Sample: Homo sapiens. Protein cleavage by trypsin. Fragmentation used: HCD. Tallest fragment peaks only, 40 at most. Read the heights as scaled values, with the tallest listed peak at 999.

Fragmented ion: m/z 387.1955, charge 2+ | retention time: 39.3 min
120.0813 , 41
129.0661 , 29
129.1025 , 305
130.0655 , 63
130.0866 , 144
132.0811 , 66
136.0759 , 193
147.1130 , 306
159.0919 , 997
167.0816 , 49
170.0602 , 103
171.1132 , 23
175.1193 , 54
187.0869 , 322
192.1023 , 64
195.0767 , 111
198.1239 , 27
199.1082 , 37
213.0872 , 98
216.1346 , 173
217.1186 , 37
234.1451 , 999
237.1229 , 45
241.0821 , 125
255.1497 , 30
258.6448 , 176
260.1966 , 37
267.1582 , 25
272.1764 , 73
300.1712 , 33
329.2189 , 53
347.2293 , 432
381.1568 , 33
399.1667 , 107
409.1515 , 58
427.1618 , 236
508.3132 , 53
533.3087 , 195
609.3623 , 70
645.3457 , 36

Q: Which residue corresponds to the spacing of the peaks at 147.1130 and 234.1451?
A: Observed 87.0321, residue mass 87.0320, matched to serine (S).

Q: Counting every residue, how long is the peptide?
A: Number of residues: 6.

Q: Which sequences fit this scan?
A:
1) (pyro)-QEWLSK 0.95

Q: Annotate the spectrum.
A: {"y1": 147.1130, "y2": 234.1451, "y3": 347.2293, "y4": 533.3087, "y4(2+)": 267.1582, "b2": 241.0821, "b3": 427.1618, "y1-18": 129.1025, "y1-17": 130.0866, "y2-18": 216.1346, "y2-17": 217.1186, "y3-18": 329.2189, "y4-17(2+)": 258.6448, "b3-18": 409.1515, "a2": 213.0872, "a3": 399.1667, "int. WL-28": 272.1764, "int. WL": 300.1712, "imm(W)": 159.0919}

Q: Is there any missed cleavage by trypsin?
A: Count: 0.

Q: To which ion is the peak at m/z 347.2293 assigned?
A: It is y3 at m/z 347.2293: the last 3 residues (LSK), charge 1+.

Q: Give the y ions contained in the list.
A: y1, y2, y3 and y4.